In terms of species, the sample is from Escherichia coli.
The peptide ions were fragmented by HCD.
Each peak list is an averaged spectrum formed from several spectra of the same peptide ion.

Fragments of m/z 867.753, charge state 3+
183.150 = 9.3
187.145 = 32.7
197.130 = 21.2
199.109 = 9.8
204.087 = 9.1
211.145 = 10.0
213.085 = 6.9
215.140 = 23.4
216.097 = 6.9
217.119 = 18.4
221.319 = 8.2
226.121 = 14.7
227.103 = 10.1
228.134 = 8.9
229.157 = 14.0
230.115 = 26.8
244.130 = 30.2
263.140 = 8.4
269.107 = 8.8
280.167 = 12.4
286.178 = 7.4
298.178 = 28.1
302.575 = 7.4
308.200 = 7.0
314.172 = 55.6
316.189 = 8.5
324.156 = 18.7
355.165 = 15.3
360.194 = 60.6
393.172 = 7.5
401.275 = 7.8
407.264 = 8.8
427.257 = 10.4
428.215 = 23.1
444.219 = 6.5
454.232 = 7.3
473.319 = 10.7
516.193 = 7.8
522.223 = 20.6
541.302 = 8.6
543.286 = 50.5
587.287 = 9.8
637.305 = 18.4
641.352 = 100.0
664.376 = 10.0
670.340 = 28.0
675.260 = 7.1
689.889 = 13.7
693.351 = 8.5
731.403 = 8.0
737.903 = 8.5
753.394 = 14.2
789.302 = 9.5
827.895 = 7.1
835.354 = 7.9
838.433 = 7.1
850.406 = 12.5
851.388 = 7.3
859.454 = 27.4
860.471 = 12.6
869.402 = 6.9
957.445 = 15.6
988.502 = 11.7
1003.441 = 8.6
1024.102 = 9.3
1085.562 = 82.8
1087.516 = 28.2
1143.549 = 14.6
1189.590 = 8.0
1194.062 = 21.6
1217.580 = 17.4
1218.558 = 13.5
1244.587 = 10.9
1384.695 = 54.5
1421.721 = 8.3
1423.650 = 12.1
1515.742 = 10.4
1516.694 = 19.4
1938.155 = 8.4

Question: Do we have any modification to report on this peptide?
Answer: No modification to report.

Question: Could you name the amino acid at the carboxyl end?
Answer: K = lysine.

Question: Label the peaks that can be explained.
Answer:
| m/z | ion |
|---|---|
| 473.319 | y4 |
| 731.403 | y6 +EE |
| 859.454 | y8 +GA |
| 988.502 | y9 +E |
| 1085.562 | y10 +P |
| 543.286 | y10 2+ |
| 1384.695 | y13 +PAM |
| 1515.742 | y14 +M |
| 1143.549 | y20 2+ |
| 1194.062 | y21 2+ +T |
| 1244.587 | y22 2+ +T |
| 215.140 | b2 +IT |
| 316.189 | b3 +T |
| 1217.580 | b10 |
| 1516.694 | b13 +PAM |
| 197.130 | b2-H2O |
| 298.178 | b3-H2O |
| 187.145 | a2 |
| 355.165 | int. PEGA |
| 860.471 | y8 M+1 |

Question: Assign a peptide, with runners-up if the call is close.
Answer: ITTLNENYHMPAMPEGAEEGIRK (firm, 99%)